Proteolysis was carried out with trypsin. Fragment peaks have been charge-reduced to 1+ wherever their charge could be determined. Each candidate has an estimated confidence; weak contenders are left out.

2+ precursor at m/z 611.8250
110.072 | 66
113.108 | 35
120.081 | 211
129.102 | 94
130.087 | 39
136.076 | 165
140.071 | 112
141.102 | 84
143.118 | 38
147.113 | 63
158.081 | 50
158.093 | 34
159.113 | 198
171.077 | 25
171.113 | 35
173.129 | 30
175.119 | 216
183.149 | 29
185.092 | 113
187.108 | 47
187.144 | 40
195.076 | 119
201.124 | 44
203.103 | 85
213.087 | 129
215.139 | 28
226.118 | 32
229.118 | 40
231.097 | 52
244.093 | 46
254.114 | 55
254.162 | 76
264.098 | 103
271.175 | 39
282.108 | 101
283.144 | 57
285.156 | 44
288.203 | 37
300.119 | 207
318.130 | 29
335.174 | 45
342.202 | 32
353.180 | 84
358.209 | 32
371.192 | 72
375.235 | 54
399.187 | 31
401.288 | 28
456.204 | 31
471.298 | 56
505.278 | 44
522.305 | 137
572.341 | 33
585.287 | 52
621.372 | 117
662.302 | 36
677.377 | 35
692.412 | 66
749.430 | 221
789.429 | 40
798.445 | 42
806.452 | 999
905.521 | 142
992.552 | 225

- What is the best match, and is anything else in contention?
  ETSVGGAVFSLR
ID confidence: high

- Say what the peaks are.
  - immonium F, 120.081
- int AV-CO, 143.118
- y(1)-NH3, 158.093
- int SV-CO, 159.113
- int AV, 171.113
- int SL-CO, 173.129
- y(1), 175.119
- int SV, 187.108
- int SL, 201.124
- a(2), 203.103
- b(2)-H2O, 213.087
- b(2), 231.097
- y(2)-NH3, 271.175
- int VGGA, 285.156
- y(2), 288.203
- b(3)-H2O, 300.119
- b(3), 318.130
- y(3)-NH3, 358.209
- y(3), 375.235
- b(4)-H2O, 399.187
- b(5)-H2O, 456.204
- y(4)-NH3, 505.278
- y(4), 522.305
- y(5), 621.372
- y(6), 692.412
- y(7), 749.430
- y(8)-NH3, 789.429
- y(8), 806.452
- y(9), 905.521
- y(10), 992.552

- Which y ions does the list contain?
  y1, y2, y3, y4, y5, y6, y7, y8, y9 and y10.

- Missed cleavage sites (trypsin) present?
  There are none.

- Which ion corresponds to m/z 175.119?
  The signal at m/z 175.119 is annotated y(1): the last residue (R), charge 1+.